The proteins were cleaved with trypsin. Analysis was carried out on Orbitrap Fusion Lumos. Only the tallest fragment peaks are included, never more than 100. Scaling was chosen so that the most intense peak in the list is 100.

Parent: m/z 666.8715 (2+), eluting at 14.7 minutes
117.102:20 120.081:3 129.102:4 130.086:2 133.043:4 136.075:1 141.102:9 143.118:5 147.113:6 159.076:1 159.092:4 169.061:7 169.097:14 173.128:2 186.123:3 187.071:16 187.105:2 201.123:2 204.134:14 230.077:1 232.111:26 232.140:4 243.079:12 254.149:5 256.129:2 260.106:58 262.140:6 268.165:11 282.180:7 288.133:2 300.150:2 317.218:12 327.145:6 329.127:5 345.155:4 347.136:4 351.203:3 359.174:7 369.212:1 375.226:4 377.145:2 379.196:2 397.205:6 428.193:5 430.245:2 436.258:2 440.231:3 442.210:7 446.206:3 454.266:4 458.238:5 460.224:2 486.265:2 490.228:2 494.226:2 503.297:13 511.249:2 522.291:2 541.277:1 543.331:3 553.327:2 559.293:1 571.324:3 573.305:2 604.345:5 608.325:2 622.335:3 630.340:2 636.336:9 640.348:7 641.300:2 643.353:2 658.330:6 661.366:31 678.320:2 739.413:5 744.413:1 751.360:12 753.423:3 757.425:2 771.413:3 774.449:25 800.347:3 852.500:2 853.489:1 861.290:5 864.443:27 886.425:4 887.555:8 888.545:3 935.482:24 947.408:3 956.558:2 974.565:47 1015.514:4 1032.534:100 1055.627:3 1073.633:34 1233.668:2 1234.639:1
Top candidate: VC(cam)VSLLGTWIGK
Conf.: 0.99
Modifications: carbamidomethylation on C2
Molecular formula: C61H101N15O16S
Monoisotopic mass: 1331.7271 Da
Bonds covered: 11 of 11
Neutral mass: 1331.728 Da
Peak identities: 260.11 b2+ | 974.57 y9+ | 1073.63 y10+ | 661.37 y6+ | 232.11 a2+ | 774.45 y7+ | 204.13 y2+ | 503.30 y4+ | 317.22 y3+ | 359.17 b3+ | 327.15 internal-GTW-H2O | 147.11 y1+ | 604.35 y5+ | 329.13 internal-C(cam)VS-H2O | 458.24 internal-LGTW | 428.19 b4-H2O+ | 129.10 y1-H2O+ | 159.09 immonium W | 347.14 internal-C(cam)VS | 345.16 internal-GTW | 133.04 immonium C(cam) | 1055.63 y10-H2O+ | 186.12 y2-H2O+ | 446.21 b4+ | 187.11 y2-NH3+ | 460.22 internal-C(cam)VSL | 173.13 internal-SL-CO | 956.56 y9-H2O+ | 130.09 y1-NH3+ | 201.12 internal-SL | 1233.67 y11+ | 643.35 y6-H2O+ | 288.13 internal-TW | 608.33 y11-H2O++ | 757.43 y7-NH3+ | 159.08 internal-GT | 559.29 b5+ | 541.28 b5-H2O+